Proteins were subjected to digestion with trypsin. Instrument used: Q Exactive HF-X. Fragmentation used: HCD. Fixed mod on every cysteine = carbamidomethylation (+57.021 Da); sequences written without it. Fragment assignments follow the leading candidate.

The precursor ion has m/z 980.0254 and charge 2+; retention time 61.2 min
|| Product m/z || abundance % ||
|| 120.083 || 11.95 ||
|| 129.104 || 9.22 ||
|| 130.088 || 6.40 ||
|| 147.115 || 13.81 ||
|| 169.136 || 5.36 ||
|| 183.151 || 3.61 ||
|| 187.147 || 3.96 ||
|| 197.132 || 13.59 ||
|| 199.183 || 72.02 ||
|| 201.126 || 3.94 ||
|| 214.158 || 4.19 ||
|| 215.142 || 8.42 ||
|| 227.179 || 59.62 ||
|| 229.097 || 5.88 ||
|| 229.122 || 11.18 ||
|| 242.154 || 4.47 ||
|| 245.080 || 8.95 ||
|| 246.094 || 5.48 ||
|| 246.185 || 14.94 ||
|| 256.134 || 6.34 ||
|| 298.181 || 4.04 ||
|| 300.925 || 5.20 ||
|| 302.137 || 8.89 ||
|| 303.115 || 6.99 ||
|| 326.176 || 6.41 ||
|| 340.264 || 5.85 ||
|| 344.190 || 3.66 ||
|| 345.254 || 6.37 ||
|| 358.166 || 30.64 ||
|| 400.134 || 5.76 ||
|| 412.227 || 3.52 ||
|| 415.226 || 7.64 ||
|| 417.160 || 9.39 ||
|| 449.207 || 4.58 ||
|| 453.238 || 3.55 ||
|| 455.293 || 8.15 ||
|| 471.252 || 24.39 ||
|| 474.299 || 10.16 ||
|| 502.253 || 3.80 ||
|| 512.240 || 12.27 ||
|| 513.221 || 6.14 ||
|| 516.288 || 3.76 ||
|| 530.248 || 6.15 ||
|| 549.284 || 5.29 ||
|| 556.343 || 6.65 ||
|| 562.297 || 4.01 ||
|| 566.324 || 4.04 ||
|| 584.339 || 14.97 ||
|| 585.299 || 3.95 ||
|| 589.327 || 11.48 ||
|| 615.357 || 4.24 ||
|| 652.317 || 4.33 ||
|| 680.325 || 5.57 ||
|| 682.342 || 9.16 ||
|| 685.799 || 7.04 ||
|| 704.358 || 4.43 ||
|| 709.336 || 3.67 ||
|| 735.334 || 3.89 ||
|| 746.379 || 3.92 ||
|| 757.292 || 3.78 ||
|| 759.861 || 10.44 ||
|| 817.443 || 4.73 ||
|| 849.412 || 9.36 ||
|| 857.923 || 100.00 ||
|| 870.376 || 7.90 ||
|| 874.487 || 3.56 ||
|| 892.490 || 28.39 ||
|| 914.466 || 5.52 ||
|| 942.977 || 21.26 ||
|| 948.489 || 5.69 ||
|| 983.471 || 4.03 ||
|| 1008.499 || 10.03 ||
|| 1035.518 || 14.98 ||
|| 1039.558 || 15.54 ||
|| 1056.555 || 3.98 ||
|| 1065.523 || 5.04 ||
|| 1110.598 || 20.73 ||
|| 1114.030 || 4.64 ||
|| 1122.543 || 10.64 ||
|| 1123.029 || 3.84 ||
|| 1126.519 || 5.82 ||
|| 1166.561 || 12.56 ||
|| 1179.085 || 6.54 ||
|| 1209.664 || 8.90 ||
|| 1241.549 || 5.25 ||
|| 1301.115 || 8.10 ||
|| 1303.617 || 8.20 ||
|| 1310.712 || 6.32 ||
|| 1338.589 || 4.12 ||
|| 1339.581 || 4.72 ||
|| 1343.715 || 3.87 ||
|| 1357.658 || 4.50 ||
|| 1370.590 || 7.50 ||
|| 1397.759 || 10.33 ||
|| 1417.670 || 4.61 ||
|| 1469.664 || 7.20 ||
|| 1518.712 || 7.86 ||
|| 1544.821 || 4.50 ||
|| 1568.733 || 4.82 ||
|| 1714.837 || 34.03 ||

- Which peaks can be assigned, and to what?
  y1 +K = 147.115, y4 +YSD = 512.240, y6 +GI = 682.342, y8 +PL = 892.490, y9 +F = 1039.558, y10 +A = 1110.598, y11 +V = 1209.664, y12 +T = 1310.712, y13 +S = 1397.759, y14 +F = 1544.821, b2 +IT = 215.142, b3 +E = 344.190, b4 +A = 415.226, b5 +F = 562.297, y1-H2O = 129.104, y1-NH3 = 130.088, y8-H2O = 874.487, y17-H2O++ = 914.466, b2-H2O = 197.132, b3-H2O = 326.176, a2 = 187.147, imm F = 120.083

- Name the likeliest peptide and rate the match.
  1. ITEAFSTVAFPLGIYSDK (prob. 99%)
Probable second peptide in the scan: LIIDELNNMGIPVTNHMSMLDDEVVK, 3+, precursor 980.84. Ions: b2 = 227.179, y2 = 246.185, b3 = 340.264, y3 = 345.254, b4 = 455.293, y4 = 474.299, b5 = 584.339, y5 = 589.327, y6 = 704.358, y7 = 817.443, y8 = 948.489, y9 = 1035.518, b9 = 1056.555, y10 = 1166.561, y11 = 1303.617, y12 = 1417.670, y13 = 1518.712, y15 = 1714.837